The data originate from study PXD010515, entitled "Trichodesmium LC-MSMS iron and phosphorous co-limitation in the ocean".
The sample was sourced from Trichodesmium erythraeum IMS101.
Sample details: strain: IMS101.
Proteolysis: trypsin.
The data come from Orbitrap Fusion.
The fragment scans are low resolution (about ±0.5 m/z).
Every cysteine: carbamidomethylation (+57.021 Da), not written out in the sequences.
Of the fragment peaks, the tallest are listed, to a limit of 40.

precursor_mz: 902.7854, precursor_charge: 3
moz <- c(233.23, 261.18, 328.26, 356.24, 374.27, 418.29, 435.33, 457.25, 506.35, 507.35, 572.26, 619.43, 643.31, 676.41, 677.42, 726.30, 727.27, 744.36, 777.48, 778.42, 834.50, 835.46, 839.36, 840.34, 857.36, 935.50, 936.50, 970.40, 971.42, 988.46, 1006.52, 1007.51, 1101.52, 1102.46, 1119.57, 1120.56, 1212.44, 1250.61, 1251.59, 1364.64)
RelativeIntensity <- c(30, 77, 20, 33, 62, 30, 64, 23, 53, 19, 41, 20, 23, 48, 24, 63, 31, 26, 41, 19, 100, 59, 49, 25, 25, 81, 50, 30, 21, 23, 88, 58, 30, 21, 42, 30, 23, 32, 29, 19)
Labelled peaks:
- y(3), 435.33
- y(4), 506.35
- y(5), 619.43
- y(6), 676.41
- y(7), 777.48
- y(8), 834.50
- y(9), 935.50
- y(10), 1006.52
- y(11), 1119.57
- y(12), 1250.61
- b(2), 261.18
- b(3), 374.27
- y(3)-NH3, 418.29
- b(3)-H2O, 356.24
- a(2), 233.23
- y(4) M+1, 507.35
- y(6) M+1, 677.42
- y(7) M+1, 778.42
- y(8) M+1, 835.46
- y(9) M+1, 936.50
- y(10) M+1, 1007.51
- y(11) M+1, 1120.56
- y(12) M+1, 1251.59
Sequences that fit:
#1 EMLLPDDEDATIIMIATGTGIAPYR 0.99
PTMs: none
Chemical formula: C118H192N28O40S2
Mass error: +1.9 ppm
Intensity explained: 69%
Cleavages seen: 12 of 24
Protein: Ferredoxin--NADP reductase (Tery_3658, Q10YF4)
Position in protein: 243-267
Neutral mass: 2705.334 Da
Residues the ladder does not order: E1-M2, L4-I13, P23-R25